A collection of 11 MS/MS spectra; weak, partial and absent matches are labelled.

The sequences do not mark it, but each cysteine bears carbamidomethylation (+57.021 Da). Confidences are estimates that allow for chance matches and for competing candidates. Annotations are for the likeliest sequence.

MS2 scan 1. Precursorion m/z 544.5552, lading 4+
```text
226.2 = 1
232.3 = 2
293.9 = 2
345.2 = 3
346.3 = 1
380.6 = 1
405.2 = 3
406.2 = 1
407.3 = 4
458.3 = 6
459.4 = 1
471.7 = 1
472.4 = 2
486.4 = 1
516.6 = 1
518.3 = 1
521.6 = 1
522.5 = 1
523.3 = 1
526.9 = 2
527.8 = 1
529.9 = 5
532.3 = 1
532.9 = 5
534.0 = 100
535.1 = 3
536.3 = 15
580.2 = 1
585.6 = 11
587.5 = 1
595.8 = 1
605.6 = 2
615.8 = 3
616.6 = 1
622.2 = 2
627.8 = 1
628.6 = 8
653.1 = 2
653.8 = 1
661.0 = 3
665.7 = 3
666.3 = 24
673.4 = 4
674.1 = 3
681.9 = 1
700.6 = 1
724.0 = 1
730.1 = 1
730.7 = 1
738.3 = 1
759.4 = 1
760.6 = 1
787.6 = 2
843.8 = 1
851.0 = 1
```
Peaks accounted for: -
Proposed peptide: no peptide assigned

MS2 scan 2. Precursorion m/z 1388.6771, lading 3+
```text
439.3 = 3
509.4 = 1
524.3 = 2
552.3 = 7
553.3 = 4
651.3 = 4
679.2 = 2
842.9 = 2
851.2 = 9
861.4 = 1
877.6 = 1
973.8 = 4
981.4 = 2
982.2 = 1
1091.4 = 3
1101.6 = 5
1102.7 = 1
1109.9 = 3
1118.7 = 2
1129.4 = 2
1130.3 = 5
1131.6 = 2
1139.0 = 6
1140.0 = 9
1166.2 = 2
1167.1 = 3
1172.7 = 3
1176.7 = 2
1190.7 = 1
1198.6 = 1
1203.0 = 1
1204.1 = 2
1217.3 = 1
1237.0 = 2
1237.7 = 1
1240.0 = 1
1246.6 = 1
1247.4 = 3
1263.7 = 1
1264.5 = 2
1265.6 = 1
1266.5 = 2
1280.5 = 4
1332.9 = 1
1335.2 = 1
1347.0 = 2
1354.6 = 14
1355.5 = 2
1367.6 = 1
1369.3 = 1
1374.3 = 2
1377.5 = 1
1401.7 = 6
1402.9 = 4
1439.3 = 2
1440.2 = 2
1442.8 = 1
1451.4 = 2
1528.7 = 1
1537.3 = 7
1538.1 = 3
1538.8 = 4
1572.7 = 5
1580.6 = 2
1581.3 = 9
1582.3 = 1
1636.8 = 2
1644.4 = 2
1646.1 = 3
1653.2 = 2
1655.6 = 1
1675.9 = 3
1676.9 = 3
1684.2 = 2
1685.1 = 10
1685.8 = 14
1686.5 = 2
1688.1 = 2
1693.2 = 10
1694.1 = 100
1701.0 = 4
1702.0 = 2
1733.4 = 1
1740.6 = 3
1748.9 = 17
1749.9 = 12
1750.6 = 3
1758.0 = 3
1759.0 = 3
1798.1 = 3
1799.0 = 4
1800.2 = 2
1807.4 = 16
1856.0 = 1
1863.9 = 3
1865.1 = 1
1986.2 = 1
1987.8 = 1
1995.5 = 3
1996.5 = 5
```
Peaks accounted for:
1264.5 y9
1401.7 y10
851.2 y13(2+)
1139.0 y18(2+)
1354.6 y22(2+)
1537.3 y26(2+)
1693.2 y29(2+)
439.3 b4
552.3 b5
651.3 b6
1653.2 b30(2+)
1995.5 b35(2+)
1265.6 y9+i
1402.9 y10+i
Proposed peptide: [Ammonia-loss]-QAQQIVQPQSPVAVSQSKPGCFDNGKHYQINQQWER
P(correct): 99%
Modified residues: ammonia loss on the N-terminus
Mass error: +1.5 ppm
Bond coverage: 12 of 35

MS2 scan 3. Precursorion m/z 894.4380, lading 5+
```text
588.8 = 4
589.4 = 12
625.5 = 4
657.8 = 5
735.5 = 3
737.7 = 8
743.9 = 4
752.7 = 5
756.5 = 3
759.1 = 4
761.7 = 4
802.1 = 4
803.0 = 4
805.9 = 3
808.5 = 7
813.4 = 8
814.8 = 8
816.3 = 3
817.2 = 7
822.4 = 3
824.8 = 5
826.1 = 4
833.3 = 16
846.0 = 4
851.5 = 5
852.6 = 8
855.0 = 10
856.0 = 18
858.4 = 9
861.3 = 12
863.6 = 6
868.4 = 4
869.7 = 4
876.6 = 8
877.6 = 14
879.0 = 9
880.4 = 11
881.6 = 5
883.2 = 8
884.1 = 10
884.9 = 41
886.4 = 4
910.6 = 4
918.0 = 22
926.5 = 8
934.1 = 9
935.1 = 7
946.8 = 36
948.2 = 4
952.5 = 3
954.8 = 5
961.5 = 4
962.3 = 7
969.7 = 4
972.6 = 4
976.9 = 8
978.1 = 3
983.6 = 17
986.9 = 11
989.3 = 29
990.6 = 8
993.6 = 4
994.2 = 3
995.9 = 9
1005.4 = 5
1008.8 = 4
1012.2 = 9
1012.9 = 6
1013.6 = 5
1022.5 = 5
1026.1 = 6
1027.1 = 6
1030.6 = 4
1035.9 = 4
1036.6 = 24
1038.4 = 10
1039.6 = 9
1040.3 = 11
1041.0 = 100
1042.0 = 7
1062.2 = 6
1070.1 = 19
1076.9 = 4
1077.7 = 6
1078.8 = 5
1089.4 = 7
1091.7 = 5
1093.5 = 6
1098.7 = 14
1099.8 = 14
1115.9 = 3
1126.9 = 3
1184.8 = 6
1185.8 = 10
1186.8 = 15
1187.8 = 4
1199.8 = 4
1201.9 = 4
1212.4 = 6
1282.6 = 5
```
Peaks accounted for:
926.5 b8
Proposed peptide: YFGGTEDRLSCFAQSVSPAEKWSVHIAMHPQVNIYSVTR
P(correct): 98%
Modified residues: only the fixed ones
Mass error: +0.2 ppm
Bond coverage: 1 of 38

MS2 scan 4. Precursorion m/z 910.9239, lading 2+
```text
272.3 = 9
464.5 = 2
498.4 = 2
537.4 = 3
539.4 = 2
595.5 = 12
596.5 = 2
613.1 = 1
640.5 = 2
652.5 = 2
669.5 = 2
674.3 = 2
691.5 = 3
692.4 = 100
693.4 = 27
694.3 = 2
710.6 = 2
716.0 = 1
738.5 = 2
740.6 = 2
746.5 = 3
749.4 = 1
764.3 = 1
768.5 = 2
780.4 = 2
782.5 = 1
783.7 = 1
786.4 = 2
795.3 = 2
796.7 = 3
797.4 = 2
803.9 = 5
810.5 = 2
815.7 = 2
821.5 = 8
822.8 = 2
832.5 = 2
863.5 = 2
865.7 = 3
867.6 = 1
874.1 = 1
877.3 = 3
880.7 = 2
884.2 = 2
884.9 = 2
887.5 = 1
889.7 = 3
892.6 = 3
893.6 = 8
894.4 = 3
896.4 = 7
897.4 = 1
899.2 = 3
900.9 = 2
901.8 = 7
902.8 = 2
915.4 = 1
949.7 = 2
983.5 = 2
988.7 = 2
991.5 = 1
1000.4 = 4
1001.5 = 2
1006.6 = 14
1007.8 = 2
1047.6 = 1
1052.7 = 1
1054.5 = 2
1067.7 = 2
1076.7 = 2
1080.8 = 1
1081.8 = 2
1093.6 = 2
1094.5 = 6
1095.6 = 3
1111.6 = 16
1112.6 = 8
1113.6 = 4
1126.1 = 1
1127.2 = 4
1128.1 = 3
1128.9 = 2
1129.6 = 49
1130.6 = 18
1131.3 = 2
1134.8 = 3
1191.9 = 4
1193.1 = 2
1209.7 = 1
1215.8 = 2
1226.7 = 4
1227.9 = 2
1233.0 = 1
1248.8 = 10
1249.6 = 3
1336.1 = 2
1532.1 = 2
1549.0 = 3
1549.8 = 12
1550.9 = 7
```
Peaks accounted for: -
Proposed peptide: unknown

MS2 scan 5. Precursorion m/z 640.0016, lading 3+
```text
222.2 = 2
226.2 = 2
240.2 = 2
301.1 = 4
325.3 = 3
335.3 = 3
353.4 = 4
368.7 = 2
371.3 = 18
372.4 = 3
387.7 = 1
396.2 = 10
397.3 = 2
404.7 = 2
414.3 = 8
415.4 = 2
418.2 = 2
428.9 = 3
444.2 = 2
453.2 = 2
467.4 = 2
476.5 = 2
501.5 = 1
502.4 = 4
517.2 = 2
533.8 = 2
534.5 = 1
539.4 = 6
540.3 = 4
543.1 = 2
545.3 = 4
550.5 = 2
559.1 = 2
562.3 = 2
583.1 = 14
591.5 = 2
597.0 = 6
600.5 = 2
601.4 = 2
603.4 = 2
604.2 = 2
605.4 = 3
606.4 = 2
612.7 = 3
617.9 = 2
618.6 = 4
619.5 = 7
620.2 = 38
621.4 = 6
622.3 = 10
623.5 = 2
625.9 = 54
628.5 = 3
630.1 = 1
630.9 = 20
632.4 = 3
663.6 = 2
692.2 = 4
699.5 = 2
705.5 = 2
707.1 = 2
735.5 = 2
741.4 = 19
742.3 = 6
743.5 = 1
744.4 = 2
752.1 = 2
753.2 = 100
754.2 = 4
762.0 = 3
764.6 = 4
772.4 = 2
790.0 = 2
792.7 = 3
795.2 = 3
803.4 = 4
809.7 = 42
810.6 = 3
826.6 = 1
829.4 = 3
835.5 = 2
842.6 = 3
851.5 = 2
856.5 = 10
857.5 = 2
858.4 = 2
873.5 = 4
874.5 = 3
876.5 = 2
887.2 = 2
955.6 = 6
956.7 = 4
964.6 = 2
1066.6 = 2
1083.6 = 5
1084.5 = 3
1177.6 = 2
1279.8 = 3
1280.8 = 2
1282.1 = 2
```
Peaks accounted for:
545.3 y4
741.4 y6
371.3 y6(2+)
856.5 y7
955.6 y8
1083.6 y9
1279.8 y11
753.2 y13(2+)
809.7 y14(2+)
873.5 y15(2+)
735.5 b6
396.2 b3-17
583.1 y15(3+) or y10-18(2+)
397.3 b3-17+i
742.3 y6+i
857.5 y7+i
956.7 y8+i
1084.5 y9+i
1280.8 y11+i
Proposed peptide: [Acetyl]-EKLPQPVQVDPVTHCK selected as M+1
P(correct): 85%
Alternative assignments: [Acetyl]-EKLPQ[Deamidated]PVQVDPVTHCK - 10%
Modified residues: acetylation on the N-terminus
Bond coverage: 10 of 15

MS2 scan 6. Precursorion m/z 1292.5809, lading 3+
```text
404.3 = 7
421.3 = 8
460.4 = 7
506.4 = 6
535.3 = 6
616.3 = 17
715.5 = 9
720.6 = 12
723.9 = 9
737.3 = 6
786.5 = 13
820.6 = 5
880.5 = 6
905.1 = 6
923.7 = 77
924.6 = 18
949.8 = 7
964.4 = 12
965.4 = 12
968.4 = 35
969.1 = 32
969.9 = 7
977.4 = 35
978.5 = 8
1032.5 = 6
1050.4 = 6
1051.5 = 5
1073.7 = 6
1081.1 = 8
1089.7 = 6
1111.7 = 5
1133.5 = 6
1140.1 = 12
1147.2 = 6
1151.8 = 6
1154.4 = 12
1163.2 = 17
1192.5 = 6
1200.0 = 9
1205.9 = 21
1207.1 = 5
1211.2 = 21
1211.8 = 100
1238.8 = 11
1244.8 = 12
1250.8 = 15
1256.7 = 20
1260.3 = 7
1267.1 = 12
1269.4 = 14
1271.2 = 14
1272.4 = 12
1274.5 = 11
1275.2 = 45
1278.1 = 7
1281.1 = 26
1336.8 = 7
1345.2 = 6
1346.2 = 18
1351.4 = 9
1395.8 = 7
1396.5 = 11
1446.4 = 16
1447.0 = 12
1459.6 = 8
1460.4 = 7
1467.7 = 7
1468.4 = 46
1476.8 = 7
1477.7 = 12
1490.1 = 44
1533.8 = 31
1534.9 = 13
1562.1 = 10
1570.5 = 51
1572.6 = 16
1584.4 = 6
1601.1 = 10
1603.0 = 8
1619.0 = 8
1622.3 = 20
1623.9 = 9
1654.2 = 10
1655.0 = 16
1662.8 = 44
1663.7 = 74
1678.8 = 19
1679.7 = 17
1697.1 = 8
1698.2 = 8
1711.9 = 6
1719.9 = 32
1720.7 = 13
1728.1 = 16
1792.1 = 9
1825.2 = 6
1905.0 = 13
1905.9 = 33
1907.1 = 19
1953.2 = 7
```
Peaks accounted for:
404.3 y3
616.3 y5
715.5 y6
786.5 y7
923.7 y8
723.9 y12(2+)
1533.8 y13
1697.1 y14
1825.2 y15
1953.2 y16
977.4 y16(2+)
1244.8 y20(2+)
1345.2 y22(2+)
1395.8 y23(2+)
1446.4 y24(2+)
1490.1 y25(2+)
1662.8 y27(2+)
1192.5 y29(3+)
737.3 b6
1476.8 b24(2+)
1678.8 y14-18
421.3 b4-17
880.5 b7-17
1256.7 b11-17
1081.1 b18-18(2+)
1467.7 b24-18(2+)
924.6 y8+i
1534.9 y13+i
1698.2 y14+i
Proposed peptide: QDGHLWCSTTSNYEQDQKYSFCTDHAVLVQTR selected as M+1
P(correct): 98%
Modified residues: only the fixed ones
Bond coverage: 18 of 31

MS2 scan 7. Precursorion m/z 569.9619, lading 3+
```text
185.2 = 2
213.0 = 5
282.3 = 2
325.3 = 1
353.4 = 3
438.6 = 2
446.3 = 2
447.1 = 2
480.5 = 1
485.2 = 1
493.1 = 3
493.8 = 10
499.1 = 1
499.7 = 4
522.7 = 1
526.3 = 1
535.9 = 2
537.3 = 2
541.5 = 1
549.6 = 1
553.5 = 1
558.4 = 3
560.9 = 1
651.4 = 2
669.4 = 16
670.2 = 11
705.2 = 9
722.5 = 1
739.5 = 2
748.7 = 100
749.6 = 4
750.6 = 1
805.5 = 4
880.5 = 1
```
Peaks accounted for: -
Proposed peptide: none found

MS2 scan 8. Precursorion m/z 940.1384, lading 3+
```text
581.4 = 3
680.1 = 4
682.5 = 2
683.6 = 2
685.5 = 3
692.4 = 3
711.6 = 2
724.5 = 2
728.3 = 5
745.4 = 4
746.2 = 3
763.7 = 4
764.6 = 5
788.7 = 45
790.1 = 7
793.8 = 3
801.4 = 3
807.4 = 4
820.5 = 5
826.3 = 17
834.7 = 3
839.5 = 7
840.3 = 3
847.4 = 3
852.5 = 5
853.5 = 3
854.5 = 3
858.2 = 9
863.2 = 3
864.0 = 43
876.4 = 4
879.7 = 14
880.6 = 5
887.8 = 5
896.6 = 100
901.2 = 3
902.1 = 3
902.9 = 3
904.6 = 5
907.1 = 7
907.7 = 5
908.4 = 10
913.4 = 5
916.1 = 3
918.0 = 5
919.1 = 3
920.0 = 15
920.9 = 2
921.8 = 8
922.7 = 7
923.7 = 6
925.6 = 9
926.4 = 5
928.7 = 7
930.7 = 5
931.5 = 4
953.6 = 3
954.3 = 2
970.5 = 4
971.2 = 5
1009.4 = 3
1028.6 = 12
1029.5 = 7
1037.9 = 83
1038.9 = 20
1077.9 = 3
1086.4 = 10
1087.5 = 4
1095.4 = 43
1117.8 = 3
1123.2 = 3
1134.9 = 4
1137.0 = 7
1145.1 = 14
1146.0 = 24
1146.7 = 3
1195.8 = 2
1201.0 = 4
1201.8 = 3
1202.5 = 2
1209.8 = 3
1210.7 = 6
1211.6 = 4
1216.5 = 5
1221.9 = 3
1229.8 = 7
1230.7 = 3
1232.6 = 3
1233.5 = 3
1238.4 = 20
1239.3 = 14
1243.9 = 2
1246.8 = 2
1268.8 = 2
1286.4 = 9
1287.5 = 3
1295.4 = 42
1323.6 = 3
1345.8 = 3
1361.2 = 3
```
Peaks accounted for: -
Proposed peptide: unassigned

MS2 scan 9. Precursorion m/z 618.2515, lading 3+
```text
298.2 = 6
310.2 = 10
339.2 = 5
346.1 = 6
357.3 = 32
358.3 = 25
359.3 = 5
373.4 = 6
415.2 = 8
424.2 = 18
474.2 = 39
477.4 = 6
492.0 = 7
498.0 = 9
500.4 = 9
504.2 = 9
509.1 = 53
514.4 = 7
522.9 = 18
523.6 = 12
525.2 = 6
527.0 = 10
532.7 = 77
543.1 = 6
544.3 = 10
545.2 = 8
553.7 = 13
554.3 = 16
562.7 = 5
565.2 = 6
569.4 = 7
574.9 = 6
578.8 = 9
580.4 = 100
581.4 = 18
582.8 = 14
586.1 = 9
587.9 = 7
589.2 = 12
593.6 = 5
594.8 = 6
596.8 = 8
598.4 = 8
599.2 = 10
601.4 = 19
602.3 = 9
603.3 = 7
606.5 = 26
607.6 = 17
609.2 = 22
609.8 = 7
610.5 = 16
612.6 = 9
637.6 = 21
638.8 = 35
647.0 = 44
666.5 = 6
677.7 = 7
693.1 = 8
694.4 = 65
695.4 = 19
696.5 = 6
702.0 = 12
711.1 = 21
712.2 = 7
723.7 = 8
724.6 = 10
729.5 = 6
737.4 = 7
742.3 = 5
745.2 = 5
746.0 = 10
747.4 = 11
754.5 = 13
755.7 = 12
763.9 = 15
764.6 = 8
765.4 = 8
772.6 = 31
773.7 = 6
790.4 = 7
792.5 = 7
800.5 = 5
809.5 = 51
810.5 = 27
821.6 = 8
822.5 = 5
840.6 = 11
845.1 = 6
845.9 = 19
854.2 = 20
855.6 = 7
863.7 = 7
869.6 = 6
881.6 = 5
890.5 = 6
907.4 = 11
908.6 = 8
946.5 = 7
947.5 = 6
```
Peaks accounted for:
310.2 y2
424.2 y3
694.4 y6
809.5 y7
946.5 y8
553.7 y9(2+)
647.0 y10(2+)
711.1 y11(2+)
754.5 y12(2+)
532.7 y13(3+)
855.6 y14(2+)
346.1 b3
747.4 b6
907.4 b7
522.9 b8(2+)
637.6 b10(2+)
772.6 b13(2+)
415.2 b4-18
580.4 y5 or b9(2+)
612.6 prec-18(3+)
695.4 y6+i
810.5 y7+i
Proposed peptide: [Ammonia-loss]-CDSSKWCHDNGVNYK
P(correct): 99%
Modified residues: ammonia loss on the N-terminus
Mass error: +1.2 ppm
Bond coverage: 12 of 14

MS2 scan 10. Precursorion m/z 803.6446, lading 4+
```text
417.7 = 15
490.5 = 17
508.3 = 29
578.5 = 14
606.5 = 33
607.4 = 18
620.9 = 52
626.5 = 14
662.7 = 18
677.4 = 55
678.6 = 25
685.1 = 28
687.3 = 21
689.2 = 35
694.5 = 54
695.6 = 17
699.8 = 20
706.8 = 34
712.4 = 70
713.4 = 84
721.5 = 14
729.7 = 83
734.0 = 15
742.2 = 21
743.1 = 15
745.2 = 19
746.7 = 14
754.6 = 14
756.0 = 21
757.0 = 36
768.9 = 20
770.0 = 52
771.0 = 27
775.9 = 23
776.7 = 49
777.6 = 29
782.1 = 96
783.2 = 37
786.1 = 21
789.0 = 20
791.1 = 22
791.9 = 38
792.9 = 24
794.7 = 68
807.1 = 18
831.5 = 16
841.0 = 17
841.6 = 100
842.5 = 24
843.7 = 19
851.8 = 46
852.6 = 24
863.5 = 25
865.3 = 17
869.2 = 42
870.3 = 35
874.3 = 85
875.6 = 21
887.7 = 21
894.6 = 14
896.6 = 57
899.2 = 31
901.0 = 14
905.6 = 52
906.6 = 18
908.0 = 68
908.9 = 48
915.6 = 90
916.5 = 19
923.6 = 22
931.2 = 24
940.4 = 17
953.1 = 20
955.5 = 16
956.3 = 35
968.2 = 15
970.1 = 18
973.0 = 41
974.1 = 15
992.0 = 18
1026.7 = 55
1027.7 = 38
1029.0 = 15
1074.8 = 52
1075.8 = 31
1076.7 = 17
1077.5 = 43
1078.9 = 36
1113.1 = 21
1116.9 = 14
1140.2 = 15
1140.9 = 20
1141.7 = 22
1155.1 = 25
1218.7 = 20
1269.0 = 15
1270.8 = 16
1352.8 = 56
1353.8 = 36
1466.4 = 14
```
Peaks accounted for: -
Proposed peptide: unknown

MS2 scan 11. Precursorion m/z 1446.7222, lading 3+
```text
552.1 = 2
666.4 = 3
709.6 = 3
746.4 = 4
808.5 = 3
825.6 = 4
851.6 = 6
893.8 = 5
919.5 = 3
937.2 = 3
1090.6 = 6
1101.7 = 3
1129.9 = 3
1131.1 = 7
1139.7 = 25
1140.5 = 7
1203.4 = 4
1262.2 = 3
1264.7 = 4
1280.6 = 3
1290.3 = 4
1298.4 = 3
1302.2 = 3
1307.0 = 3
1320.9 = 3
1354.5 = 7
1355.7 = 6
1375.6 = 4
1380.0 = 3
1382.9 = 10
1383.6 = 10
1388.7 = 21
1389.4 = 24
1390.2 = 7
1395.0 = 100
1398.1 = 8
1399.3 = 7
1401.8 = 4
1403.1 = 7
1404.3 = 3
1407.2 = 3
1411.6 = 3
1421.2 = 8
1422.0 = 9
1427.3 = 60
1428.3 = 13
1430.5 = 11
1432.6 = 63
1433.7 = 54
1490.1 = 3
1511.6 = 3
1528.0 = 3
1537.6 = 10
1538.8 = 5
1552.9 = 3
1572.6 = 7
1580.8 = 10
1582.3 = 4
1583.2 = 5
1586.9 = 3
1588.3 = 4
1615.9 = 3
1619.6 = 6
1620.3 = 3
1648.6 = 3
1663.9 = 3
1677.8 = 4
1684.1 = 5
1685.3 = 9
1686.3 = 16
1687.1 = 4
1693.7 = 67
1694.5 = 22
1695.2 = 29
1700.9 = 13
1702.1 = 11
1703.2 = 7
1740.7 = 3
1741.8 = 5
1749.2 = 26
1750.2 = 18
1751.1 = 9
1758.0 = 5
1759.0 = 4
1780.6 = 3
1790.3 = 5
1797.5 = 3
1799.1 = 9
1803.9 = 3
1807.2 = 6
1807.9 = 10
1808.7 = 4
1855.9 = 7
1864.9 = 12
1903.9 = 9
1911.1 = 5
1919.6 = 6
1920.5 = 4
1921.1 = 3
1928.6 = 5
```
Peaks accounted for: -
Proposed peptide: unassigned

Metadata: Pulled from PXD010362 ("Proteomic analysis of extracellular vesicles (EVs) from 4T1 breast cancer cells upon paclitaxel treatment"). This sample is of Mus musculus origin. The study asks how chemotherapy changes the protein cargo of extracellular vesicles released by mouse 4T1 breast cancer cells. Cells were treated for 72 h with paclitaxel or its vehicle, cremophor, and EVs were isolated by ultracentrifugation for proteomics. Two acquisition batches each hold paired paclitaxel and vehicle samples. MS/MS acquired on LTQ Orbitrap Elite. Fragment masses are of low resolution, good to about 0.5 m/z.